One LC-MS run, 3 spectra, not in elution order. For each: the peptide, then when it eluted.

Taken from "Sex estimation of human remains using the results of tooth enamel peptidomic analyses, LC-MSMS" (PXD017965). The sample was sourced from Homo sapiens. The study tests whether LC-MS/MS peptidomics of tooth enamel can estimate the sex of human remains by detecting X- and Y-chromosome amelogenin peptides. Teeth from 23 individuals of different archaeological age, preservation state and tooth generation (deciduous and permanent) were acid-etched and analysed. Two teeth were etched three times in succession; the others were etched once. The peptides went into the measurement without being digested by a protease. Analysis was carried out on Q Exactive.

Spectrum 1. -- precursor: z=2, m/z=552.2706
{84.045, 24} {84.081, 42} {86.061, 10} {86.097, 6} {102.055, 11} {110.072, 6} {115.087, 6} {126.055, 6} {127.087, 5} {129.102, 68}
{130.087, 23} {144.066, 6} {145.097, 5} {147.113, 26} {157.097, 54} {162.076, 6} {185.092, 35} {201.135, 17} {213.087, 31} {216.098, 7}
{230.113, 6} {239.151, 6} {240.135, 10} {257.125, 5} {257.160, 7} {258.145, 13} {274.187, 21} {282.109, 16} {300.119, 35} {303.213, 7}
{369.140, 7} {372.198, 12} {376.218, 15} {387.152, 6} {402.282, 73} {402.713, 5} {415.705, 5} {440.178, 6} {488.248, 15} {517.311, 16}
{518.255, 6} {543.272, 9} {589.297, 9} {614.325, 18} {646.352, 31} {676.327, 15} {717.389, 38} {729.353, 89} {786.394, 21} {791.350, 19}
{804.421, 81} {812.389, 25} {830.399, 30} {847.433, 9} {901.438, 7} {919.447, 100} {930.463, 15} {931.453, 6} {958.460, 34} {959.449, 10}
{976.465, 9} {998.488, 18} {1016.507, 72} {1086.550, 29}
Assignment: SPDSAEDVRK (near certain, 99%)
Ion assignments:
- imm E-H2O, 84.045
- imm K-NH3, 84.081
- imm E, 102.055
- y1-H2O, 129.102
- y1-NH3, 130.087
- y1, 147.113
- a2, 157.097
- b2, 185.092
- int PD, 213.087
- b3-H2O, 282.109
- b3, 300.119
- y2, 303.213
- b4-H2O, 369.140
- b4, 387.152
- y3, 402.282
- y7²⁺, 402.713
- b5-H2O, 440.178
- y4, 517.311
- y5, 646.352
- y6, 717.389
- y7, 804.421
- y8-H2O, 901.438
- y8, 919.447
- y9-H2O, 998.488
- y9, 1016.507
RT: 24.2 min

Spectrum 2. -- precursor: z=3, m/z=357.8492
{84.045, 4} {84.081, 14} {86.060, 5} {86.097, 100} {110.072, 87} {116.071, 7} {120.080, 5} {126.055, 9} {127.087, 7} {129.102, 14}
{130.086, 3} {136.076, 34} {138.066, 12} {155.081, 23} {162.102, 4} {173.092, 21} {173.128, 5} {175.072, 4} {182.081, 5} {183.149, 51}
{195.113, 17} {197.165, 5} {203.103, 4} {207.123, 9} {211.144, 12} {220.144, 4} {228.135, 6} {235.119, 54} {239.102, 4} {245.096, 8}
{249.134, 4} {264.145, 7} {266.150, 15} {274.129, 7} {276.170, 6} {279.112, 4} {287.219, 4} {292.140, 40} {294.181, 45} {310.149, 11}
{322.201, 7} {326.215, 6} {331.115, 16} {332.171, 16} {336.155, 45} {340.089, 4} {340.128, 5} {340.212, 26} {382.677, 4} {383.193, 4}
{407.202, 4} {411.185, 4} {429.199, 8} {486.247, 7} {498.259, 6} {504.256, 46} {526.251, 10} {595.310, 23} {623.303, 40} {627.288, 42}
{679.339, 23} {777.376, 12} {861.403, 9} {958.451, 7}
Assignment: LPPHPGHPGY (very likely, 90%)
Ion assignments:
- imm L/I, 86.097
- imm H, 110.072
- imm Y, 136.076
- y1, 182.081
- a2, 183.149
- b2, 211.144
- y2, 239.102
- int HPG, 292.140
- int PPH, 332.171
- y3, 336.155
- y7²⁺, 382.677
- int HPGH, 429.199
- int PPHPG, 486.247
- int PHPGH, 526.251
- int PPHPGH, 623.303
- y6, 627.288
- y8, 861.403
- y9, 958.451
RT: 40.1 min

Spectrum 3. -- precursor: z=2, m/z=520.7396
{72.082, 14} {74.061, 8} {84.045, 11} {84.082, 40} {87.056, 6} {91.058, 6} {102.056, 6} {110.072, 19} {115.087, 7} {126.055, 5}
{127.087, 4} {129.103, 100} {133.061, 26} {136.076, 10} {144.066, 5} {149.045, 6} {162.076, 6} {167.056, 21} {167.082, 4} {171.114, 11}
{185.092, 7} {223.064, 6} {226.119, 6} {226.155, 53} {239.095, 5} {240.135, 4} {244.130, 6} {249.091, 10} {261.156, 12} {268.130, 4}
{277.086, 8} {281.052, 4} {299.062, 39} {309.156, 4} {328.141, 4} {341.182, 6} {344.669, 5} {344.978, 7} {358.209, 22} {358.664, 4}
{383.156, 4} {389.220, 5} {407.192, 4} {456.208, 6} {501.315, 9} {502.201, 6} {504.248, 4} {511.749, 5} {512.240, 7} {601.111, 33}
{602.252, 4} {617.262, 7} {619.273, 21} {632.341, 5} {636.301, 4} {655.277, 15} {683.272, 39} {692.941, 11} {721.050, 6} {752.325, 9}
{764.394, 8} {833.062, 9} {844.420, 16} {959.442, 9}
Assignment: M[+15.9949]EKDYPKN (near certain, 99%)
Ion assignments:
- imm E-H2O, 84.045
- imm K-NH3, 84.082
- imm N, 87.056
- imm E, 102.056
- y1, 133.061
- imm Y, 136.076
- y2-NH3, 244.130
- a2, 249.091
- y2, 261.156
- b2, 277.086
- y3-NH3, 341.182
- y3, 358.209
- int YPK, 389.220
- int KDY, 407.192
- b4-CH4SO, 456.208
- b4-H2O, 502.201
- y4-NH3, 504.248
- y5-NH3, 619.273
- y5, 636.301
- a5, 655.277
- b5, 683.272
- y6, 764.394
- b7-CH4SO, 844.420
RT: 22.0 min